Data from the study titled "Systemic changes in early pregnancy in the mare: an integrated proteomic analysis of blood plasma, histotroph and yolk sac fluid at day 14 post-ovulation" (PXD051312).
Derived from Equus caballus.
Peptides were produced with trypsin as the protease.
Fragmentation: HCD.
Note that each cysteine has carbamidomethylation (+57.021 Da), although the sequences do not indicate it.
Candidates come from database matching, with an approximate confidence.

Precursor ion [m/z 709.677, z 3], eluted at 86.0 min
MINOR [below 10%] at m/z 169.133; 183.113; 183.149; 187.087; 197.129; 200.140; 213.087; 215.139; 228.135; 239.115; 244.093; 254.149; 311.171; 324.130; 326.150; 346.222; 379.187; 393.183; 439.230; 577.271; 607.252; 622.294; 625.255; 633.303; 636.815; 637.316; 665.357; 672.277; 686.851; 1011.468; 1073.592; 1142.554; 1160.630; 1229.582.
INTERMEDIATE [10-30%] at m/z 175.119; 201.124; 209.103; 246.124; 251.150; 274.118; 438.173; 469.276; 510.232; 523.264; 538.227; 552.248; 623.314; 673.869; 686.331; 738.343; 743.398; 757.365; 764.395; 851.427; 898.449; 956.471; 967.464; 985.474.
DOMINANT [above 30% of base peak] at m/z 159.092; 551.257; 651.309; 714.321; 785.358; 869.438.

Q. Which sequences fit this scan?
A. AHDGGIYAISWSPDSTHLLS
Certainty: 0.99

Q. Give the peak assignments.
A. 159.092 is imm. W, 201.124 is y2-H2O, 209.103 is b2, 213.087 is int(PD), 228.135 is int(GGI), 239.115 is int(TH), 246.124 is int(SW-CO), 251.150 is int(HL), 274.118 is int(SW), 324.130 is b3, 393.183 is b8++, 438.173 is b5, 439.230 is int(STHL), 469.276 is y4, 523.264 is a6, 538.227 is int(PDSTH), 551.257 is b6, 577.271 is b11-H2O++, 651.309 is int(PDSTHL), 714.321 is b7, 757.365 is a8, 785.358 is b8, 851.427 is y8-H2O, 869.438 is y8, 898.449 is b9, 956.471 is y9, 967.464 is b10-H2O, 985.474 is b10, 1142.554 is y10, 1229.582 is y11

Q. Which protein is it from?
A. WD repeat-containing protein 1 (WDR1, F6Z8W0), residues 232 to 251.